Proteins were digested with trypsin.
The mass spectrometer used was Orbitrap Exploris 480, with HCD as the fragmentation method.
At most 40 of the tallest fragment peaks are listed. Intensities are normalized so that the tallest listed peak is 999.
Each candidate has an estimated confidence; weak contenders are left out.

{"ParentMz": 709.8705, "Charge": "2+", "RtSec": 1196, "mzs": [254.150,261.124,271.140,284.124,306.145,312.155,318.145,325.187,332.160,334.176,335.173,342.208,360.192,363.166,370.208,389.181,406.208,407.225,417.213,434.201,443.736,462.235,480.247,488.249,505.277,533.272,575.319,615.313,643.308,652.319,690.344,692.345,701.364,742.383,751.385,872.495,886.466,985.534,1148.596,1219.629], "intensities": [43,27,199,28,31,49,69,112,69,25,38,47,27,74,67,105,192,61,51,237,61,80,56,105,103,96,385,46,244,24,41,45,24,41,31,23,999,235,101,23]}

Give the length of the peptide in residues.
The peptide is 14 residues long.

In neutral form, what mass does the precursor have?
Applying (m/z − 1.00728) × 2 yields 1417.726 Da.

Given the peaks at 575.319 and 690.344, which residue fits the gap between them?
The gap equals 115.025 and corresponds to aspartate (D), which has a residue mass of 115.027.

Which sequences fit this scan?
AGAAYVPVDPAYPK (very high, 99%)

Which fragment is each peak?
261.124 internal YP | 271.140 b(4) | 284.124 internal DPA | 306.145 internal AAY | 312.155 internal PVD | 332.160 internal PAY | 334.176 internal AYV | 360.192 internal YVP | 363.166 internal GAAY | 406.208 a(5) | 407.225 y(3) | 434.201 b(5) | 443.736 y(8)²⁺ | 480.247 internal PVDPA | 505.277 a(6) | 533.272 b(6) | 575.319 y(5) | 643.308 internal PVDPAY | 690.344 y(6) | 886.466 y(8) | 985.534 y(9) | 1148.596 y(10) | 1219.629 y(11)

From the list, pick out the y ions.
y3, y5, y6, y8, y9, y10 and y11.